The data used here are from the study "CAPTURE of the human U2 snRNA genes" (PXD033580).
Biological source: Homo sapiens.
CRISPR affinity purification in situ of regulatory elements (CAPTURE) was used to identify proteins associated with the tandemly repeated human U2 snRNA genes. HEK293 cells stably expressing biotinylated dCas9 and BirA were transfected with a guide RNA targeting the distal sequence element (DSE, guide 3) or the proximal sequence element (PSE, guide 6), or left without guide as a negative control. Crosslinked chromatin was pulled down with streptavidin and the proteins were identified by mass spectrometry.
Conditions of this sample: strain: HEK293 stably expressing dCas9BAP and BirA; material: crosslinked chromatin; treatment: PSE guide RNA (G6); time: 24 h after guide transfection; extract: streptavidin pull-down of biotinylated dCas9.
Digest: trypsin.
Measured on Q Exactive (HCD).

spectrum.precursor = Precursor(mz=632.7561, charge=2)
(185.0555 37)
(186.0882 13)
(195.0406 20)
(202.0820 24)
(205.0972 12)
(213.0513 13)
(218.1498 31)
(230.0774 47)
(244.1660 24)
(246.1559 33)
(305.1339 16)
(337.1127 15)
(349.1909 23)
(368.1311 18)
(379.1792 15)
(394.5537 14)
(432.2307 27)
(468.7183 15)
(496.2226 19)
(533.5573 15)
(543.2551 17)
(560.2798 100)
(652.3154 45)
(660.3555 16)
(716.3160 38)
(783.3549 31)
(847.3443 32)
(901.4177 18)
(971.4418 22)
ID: DNSTMGYM(ox)MAK (80%) / DNSTMGYMM(ox)AK (15%)
Precursor neutral mass: 1263.498 Da
What each peak is (top candidate):
(185.0555 37) unknown
(186.0882 13) unknown
(195.0406 20) unknown
(202.0820 24) a2
(205.0972 12) unknown
(213.0513 13) b2-17
(218.1498 31) y2
(230.0774 47) b2
(244.1660 24) unknown
(246.1559 33) unknown
(305.1339 16) unknown
(337.1127 15) unknown
(349.1909 23) y3
(368.1311 18) unknown
(379.1792 15) unknown
(394.5537 14) unknown
(432.2307 27) y4-64
(468.7183 15) unknown
(496.2226 19) y4
(533.5573 15) unknown
(543.2551 17) unknown
(560.2798 100) unknown
(652.3154 45) y6-64
(660.3555 16) unknown
(716.3160 38) y6
(783.3549 31) y7-64
(847.3443 32) y7
(901.4177 18) unknown
(971.4418 22) unknown